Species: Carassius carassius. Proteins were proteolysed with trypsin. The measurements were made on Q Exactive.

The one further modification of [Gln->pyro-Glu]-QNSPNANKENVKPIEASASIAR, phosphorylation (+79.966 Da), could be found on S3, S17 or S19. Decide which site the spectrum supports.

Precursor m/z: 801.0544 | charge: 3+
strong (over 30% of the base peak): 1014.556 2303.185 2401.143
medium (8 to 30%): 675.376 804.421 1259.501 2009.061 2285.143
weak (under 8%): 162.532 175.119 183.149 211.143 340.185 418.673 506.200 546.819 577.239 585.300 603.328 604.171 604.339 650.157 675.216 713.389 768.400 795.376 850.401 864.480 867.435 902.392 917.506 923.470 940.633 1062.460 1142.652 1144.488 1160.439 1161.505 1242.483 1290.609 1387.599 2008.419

site: S3 | peptide: [Gln->pyro-Glu]-QNS[Phospho]PNANKENVKPIEASASIAR. Localization to S3 is in line with y8+ at 804.421, y10+ at 1014.556 and y19+ at 2009.061; localization to S17 is not. y8+ at 804.421, y10+ at 1014.556 and y19+ at 2009.061 will fit S3 but will not fit S19.

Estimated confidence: 0.99
Matched peaks:
ion	m/z
y1+	175.119
y6+	604.339
y7+	675.376
y8+	804.421
y9+	917.506
y10+	1014.556
y11+	1142.652
y19+	2009.061
b5+	604.171
b6+	675.216
b10+	1160.439
b11+	1259.501
b12+	1387.599
b5-H3PO4+	506.200
b6-H3PO4+	577.239
b10-H3PO4+	1062.460
b11-NH3+	1242.483
parent-H3PO4+++	768.400
parent-NH3+++	795.376
parent+	2401.143
internal PI-CO	183.149
internal PI	211.143
internal PIE	340.185